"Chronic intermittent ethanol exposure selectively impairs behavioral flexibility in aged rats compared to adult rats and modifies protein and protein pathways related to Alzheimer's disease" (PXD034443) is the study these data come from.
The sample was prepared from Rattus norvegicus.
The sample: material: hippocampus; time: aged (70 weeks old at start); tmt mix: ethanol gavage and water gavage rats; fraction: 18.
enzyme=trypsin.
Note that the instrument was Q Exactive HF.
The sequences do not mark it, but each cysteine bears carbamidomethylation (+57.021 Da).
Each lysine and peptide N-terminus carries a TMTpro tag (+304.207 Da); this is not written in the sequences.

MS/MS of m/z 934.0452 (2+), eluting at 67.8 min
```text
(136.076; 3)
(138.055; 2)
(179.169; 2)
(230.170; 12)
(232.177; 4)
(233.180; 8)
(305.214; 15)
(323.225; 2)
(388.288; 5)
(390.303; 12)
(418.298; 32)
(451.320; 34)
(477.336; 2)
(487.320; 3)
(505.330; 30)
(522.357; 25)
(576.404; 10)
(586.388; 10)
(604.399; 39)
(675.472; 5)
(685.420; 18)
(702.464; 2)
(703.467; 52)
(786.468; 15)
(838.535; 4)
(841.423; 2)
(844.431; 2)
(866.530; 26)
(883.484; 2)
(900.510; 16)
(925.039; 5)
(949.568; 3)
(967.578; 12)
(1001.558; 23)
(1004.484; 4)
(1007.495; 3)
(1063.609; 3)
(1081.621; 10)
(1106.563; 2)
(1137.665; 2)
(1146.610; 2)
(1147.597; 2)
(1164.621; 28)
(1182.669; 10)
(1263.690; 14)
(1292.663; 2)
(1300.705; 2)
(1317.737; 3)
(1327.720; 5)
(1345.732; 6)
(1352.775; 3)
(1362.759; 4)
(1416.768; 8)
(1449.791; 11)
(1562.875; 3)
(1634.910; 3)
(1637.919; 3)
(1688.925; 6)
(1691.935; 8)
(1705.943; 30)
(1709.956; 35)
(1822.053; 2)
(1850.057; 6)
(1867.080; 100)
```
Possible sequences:
1) LSVVYTNTYAK: confident, 99%
Chemical formula: C74[13C]14H141N15[15N]4O24
Theoretical neutral mass: 1866.0748 Da
Error: +0.6 ppm
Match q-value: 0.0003
Order not fixed by the main ion series: none
Peak annotations:
parent	1867.080
b4	703.467
b3	604.399
y1	451.320
b1	418.298
b2	505.330
y7	1164.621
b5	866.530
y2	522.357
y6	1001.558
y3	685.420
y5	900.510
tag ion	305.214
y4	786.468
y8	1263.690
a1	390.303
b6	967.578
y10	1449.791
b7	1081.621
a3	576.404
b3-H2O	586.388
b8	1182.669
b10	1416.768
b9	1345.732
parent-H2O 2+	925.039
a4	675.472
b9-H2O	1327.720
a5	838.535
y9	1362.759
b2-H2O	487.320
imm Y	136.076
b7-H2O	1063.609
b6-H2O	949.568
a9	1317.737
y7-NH3	1147.597
y7-H2O	1146.610
a2	477.336
y5-NH3	883.484